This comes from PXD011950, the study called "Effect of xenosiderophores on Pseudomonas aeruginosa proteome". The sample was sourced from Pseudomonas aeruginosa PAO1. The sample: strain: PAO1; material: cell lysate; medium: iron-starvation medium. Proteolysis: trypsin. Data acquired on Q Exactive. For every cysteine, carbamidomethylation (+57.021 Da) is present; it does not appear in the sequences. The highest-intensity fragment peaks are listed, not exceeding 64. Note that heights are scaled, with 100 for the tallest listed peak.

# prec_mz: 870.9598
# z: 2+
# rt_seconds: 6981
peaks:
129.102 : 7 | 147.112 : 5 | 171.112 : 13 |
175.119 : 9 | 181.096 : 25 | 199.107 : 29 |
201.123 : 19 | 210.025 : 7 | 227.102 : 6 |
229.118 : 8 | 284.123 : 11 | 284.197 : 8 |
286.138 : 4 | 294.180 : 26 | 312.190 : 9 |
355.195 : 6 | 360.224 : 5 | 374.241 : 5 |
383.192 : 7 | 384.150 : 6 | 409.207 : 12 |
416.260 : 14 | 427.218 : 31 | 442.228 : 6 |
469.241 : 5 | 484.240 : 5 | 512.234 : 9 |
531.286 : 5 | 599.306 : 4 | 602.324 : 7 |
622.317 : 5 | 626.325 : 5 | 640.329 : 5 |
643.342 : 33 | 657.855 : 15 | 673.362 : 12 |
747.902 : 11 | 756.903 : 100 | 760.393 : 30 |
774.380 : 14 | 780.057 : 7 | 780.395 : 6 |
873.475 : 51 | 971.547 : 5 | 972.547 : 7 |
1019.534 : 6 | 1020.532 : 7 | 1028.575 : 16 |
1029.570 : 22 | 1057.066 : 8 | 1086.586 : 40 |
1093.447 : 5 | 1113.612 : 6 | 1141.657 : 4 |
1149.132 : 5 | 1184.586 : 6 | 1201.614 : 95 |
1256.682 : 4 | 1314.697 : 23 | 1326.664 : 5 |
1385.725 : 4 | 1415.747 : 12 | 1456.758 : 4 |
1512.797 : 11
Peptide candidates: {"DIPTLN(+0.98)GGVLSAADLQR": "99%"}
Modified residues: deamidation on N6
Precursor mass error: -0.2 ppm
Explained intensity: 72%
Cleavages seen: 14 of 16
Protein match: Isochorismatase-like domain-containing protein (PA1677, Q9I348)
Position in protein: 161-177
Taxon: Pseudomonas aeruginosa
Residues the ladder does not order: D1-I2, L15-Q16
Annotation: 171.112 -> internal PT-CO, 175.119 -> y1, 181.096 -> internal PT-H2O, 199.107 -> internal PT, 201.123 -> a2, 229.118 -> b2, 286.138 -> internal LN(+0.98)G, 294.180 -> internal IPT-H2O, 312.190 -> internal IPT, 409.207 -> b4-H2O, 416.260 -> y3, 427.218 -> b4, 484.240 -> internal PTLN(+0.98)G, 531.286 -> y4, 602.324 -> y5, 657.855 -> y13(2+), 673.362 -> y6, 747.902 -> y15-H2O(2+), 756.903 -> y15(2+), 760.393 -> y7, 873.475 -> y8, 972.547 -> y9, 1029.570 -> y10, 1086.586 -> y11, 1184.586 -> y12-NH3, 1201.614 -> y12, 1314.697 -> y13, 1415.747 -> y14, 1512.797 -> y15